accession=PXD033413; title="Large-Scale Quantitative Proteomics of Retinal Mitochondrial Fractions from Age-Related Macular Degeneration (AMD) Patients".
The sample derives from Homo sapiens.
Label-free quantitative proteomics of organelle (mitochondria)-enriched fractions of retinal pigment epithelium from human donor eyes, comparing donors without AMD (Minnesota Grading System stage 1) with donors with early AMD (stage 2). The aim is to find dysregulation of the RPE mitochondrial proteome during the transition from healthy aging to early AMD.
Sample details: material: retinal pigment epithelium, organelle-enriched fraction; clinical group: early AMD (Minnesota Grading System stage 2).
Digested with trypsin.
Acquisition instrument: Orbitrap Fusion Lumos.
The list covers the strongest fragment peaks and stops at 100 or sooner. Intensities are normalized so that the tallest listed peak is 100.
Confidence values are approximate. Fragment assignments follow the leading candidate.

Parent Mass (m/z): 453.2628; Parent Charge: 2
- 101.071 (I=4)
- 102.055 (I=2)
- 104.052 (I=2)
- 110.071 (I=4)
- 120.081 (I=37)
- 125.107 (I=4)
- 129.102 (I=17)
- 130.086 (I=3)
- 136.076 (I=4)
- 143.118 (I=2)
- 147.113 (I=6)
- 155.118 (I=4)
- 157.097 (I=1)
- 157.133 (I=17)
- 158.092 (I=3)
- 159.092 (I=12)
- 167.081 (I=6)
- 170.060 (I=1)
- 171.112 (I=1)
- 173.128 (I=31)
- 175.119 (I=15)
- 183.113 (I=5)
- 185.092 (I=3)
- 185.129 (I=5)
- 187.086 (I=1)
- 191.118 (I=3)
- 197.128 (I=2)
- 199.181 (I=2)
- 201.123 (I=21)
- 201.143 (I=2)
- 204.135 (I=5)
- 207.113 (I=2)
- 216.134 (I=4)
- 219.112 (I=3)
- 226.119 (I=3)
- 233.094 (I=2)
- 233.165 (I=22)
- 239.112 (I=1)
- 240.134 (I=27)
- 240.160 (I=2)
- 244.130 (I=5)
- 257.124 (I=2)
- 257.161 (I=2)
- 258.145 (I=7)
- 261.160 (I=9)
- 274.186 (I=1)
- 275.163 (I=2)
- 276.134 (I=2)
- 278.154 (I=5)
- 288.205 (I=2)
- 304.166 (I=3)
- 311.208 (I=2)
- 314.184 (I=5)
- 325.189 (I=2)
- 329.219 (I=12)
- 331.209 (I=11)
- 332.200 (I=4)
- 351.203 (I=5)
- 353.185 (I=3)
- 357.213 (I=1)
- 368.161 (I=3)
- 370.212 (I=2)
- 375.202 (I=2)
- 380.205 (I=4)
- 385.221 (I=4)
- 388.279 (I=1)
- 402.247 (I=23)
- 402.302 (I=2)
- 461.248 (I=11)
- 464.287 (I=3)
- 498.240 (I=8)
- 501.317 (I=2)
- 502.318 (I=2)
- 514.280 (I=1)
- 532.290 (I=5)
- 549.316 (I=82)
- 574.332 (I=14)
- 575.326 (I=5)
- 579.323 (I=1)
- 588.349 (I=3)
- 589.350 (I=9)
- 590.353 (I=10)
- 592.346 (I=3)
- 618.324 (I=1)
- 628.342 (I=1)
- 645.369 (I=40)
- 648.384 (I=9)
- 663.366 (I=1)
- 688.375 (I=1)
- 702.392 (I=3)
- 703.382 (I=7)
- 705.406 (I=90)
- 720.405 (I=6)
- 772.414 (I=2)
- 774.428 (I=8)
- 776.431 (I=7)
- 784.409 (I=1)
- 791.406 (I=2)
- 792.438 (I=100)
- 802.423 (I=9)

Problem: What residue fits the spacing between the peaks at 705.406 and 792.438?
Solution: Taking the difference yields 87.032, in agreement with serine (S), residue mass 87.032.

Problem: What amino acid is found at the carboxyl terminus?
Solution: It is arginine (R).

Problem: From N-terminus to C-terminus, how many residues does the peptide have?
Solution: 9 residues long.

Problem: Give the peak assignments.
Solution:
mz,ion
120.08,imm(F)
129.10,internal GV-CO
157.10,internal GV
158.09,y1-NH3+
173.13,a2+
175.12,y1+
183.11,b2-H2O+
191.12,internal FA-CO
201.12,b2+
219.11,internal FA
226.12,internal SGV-H2O
240.13,b3-H2O+
244.13,internal SGV
257.16,y2-NH3+
258.15,b3+
274.19,y2+
275.16,y5++
276.13,internal FAG
304.17,internal GVF
314.18,y3-NH3+
329.22,a4+
331.21,y3+
357.21,b4+
375.20,internal GVFA
385.22,y4-NH3+
402.25,y4+
532.29,y5-NH3+
549.32,y5+
575.33,b6+
648.38,y6+
688.38,y7-NH3+
705.41,y7+
774.43,y8-H2O+
792.44,y8+

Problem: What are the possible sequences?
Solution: LSGVFAGVR (confidence 99%)